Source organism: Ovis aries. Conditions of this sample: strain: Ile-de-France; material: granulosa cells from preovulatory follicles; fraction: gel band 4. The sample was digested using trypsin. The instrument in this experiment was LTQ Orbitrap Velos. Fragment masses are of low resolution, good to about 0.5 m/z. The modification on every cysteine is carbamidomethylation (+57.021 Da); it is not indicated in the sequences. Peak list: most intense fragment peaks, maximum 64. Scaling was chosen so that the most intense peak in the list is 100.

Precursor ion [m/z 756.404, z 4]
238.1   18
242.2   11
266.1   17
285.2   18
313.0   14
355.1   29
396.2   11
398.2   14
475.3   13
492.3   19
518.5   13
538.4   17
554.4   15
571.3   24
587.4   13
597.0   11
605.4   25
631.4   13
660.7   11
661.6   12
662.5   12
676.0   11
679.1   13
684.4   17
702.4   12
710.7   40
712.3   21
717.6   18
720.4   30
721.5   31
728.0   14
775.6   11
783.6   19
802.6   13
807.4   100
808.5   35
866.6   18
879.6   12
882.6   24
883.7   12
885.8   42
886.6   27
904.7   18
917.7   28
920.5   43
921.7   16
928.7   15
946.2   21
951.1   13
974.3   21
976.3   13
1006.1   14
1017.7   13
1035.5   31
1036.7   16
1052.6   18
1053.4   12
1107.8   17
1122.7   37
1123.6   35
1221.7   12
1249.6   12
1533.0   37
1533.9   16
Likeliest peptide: not identified
Neutral mass: 3021.587 Da